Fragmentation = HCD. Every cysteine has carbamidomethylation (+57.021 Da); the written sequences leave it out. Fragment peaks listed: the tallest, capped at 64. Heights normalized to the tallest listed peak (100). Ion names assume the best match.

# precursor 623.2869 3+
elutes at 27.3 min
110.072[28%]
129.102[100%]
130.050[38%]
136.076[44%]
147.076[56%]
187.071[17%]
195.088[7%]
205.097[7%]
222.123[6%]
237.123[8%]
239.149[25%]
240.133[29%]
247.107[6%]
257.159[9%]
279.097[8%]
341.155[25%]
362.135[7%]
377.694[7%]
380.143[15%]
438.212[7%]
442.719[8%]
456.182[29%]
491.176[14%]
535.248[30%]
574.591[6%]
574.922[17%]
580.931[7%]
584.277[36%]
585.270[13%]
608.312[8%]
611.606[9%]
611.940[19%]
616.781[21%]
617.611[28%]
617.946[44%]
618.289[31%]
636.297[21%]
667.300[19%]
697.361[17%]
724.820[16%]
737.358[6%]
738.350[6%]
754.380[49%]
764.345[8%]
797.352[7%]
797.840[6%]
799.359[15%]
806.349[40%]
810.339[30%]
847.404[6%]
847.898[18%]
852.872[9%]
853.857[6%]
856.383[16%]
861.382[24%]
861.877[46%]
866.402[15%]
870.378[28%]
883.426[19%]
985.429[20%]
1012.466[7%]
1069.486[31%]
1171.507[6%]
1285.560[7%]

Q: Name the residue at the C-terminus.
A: Q, that is, glutamine.

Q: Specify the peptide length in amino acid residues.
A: It has 16 residues.

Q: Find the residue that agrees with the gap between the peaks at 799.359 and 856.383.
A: With a residue mass of 57.021, glycine (G) matches the gap of 57.024.

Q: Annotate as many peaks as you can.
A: 147.076 (y1 +Q) | 341.155 (y3 +GH) | 456.182 (y4 +D) | 584.277 (y5 +K) | 697.361 (y6 +L) | 754.380 (y7 +G) | 377.694 (y7^2) | 883.426 (y8 +E) | 1012.466 (y9 +E) | 1069.486 (y10 +G) | 616.781 (y11^2 +Y) | 667.300 (y12^2 +T) | 724.820 (y13^2 +D) | 806.349 (y14^2 +Y) | 870.378 (y15^2 +Q) | 257.159 (b2 +KQ) | 535.248 (b4 +YD) | 636.297 (b5 +T) | 799.359 (b6 +Y) | 856.383 (b7 +G) | 985.429 (b8 +E) | 764.345 (b13^2) | 861.382 (b15^2 +GH) | 130.050 (y1-NH3) | 737.358 (y7-NH3) | 866.402 (y8-NH3) | 797.352 (y14-H2O^2) | 797.840 (y14-NH3^2) | 861.877 (y15-NH3^2) | 239.149 (b2-H2O) | 240.133 (b2-NH3) | 618.289 (b5-H2O) | 852.872 (b15-NH3^2) | 617.611 (prec-NH3^3) | 187.071 (internal GE) | 195.088 (internal GH) | 279.097 (internal YD) | 362.135 (internal YDT-H2O) | 380.143 (internal YDT) | 110.072 (H immonium) | 136.076 (Y immonium) | 617.946 (prec-NH3^3 iso1)

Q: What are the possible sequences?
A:
- KQYDTYGEEGLKDGHQ (0.99)

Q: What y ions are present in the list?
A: y1, y3, y4, y5, y6, y7, y8, y9, y10, y11, y12, y13, y14 and y15.